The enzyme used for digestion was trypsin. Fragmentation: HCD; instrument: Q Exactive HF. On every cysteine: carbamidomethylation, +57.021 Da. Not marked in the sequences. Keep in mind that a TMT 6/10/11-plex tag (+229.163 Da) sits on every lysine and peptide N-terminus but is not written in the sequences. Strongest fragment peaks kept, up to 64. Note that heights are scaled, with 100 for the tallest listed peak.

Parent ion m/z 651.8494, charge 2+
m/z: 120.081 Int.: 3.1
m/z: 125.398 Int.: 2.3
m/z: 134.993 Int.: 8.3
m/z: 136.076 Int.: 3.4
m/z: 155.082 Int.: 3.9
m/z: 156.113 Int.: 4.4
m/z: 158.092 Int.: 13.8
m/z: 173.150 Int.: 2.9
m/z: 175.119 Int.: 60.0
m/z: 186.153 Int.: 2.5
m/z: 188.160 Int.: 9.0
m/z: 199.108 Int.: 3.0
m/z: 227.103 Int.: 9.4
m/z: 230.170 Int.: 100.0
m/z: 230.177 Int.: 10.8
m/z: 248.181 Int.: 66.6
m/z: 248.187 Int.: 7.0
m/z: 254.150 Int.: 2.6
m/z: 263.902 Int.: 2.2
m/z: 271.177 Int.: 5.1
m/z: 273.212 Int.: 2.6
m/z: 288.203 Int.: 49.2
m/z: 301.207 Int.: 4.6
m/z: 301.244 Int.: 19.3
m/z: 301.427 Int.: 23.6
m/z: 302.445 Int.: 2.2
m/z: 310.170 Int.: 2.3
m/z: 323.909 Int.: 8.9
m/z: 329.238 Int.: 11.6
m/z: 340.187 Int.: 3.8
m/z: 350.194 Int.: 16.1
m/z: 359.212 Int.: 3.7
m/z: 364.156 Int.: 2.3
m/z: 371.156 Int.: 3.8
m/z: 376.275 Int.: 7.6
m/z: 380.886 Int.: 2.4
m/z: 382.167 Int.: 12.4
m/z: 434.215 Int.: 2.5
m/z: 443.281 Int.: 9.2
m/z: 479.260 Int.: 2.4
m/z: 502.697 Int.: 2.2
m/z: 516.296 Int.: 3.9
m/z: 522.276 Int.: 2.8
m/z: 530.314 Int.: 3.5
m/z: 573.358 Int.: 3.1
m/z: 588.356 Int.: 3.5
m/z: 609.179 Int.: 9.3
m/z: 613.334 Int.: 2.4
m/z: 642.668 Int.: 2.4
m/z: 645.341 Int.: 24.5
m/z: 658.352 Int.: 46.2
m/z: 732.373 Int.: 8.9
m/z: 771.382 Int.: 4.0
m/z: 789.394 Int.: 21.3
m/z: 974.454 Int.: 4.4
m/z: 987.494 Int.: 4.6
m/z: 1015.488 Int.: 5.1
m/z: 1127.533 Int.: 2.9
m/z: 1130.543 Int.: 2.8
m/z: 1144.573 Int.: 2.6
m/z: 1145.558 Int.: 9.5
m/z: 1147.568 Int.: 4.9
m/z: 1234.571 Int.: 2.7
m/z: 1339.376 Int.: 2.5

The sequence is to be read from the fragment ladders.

The precursor ion (m/z 651.8494, charge 2+) has a neutral mass of 1301.684 Da.

Starting from water plus a proton (19.018), the y series reads from the C-terminus:
y1 175.119: +156.101 = R
y2 288.203: +113.084 = L/I
y(n) 658.352: +370.149 = an unresolved gap
y(n) 974.454: +316.102 = an unresolved gap
What remains between the final y ion and the whole peptide (MH+)? 328.24 = V with the terminal +229.16

b fragments, read from the N-terminus, starting with one proton (1.007):
b1 329.238: +328.231 = V with the terminal +229.16
b2 443.281: +114.043 = N
b3 530.314: +87.033 = S
b4 645.341: +115.027 = D
b5 732.373: +87.032 = S
b6 789.394: +57.021 = G
b8 1015.488: +226.094 = maybe E + P; order not shown
Delta mass, final b ion to full peptide (MH+ minus water): 269.19 = maybe L/I + R; order not shown

These singly charged ions give only part of the sequence: VNSDSG[226.094]LR. L is written for L/I.

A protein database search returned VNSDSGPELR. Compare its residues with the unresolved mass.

Gap 226.094 -> PE (226.095)
The peptide's calculated mass is 1301.678 Da.

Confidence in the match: high
Peak labels: 155.082 int(GP), 158.092 y1-NH3, 175.119 y1, 199.108 int(PE-CO), 227.103 int(PE), 230.170 intact tag, 271.177 y2-NH3, 288.203 y2, 301.244 a1, 329.238 b1, 340.187 int(PEL), 371.156 int(SGPE), 443.281 b2, 530.314 b3, 645.341 b4, 658.352 y6, 732.373 b5, 771.382 b6-H2O, 789.394 b6, 974.454 y9, 987.494 a8, 1015.488 b8